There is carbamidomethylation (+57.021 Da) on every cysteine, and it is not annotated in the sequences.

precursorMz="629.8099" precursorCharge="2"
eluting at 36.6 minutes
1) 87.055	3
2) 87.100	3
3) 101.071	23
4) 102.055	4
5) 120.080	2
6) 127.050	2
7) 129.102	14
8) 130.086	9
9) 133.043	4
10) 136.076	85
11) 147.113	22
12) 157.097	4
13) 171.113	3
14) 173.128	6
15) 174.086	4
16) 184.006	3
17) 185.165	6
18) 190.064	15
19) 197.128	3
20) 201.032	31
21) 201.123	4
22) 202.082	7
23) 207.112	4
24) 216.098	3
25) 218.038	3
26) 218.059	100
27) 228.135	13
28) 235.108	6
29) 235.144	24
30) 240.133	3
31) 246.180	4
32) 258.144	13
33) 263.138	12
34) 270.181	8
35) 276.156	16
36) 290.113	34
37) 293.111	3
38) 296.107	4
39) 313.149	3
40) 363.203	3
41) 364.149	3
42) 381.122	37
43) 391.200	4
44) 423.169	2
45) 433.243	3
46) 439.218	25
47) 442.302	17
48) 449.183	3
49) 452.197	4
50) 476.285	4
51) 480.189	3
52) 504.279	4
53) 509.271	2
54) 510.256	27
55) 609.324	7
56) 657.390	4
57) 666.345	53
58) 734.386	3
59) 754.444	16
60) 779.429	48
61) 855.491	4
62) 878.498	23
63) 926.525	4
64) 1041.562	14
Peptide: GCYVLGVAYEK, probability 0.99
PTMs: only the fixed ones
Formula: C57H87N13O17S
Share of listed intensity explained: 74%
Bond coverage: 9 of 10
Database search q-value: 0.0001
Observed mass: 1257.605 Da
Residues the ladder does not order: G1-C2
Fragment assignments: 102.06 -> immonium E, 129.10 -> y1-H2O, 130.09 -> y1-NH3, 133.04 -> immonium C(cam), 136.08 -> immonium Y, 147.11 -> y1, 157.10 -> internal GV, 171.11 -> internal LG, 190.06 -> a2, 207.11 -> internal AY-CO, 218.06 -> b2, 228.14 -> internal GVA, 235.11 -> internal AY, 235.14 -> internal YV-CO, 258.14 -> y2-H2O, 263.14 -> internal YV, 270.18 -> internal VLG, 276.16 -> y2, 293.11 -> internal YE, 364.15 -> internal AYE, 381.12 -> b3, 391.20 -> internal GVAY, 423.17 -> internal CYV, 433.24 -> internal YVLG, 439.22 -> y3, 452.20 -> a4, 480.19 -> b4, 510.26 -> y4, 609.32 -> y5, 666.35 -> y6, 779.43 -> y7, 878.50 -> y8, 1041.56 -> y9
Probably mixed in: NSTGASLESIATPSQPVVK (3+, m/z 629.33): 202.08 -> b2, 246.18 -> y2, 442.30 -> y4, 657.39 -> y6, 754.44 -> y7, 855.49 -> y8, 926.53 -> y9

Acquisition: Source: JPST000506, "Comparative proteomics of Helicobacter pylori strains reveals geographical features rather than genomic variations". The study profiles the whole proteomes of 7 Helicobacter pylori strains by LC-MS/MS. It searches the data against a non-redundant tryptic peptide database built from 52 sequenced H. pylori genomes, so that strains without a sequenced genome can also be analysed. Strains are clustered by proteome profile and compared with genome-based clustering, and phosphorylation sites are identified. Sample details: organism: Helicobacter pylori. The digest was prepared with trypsin.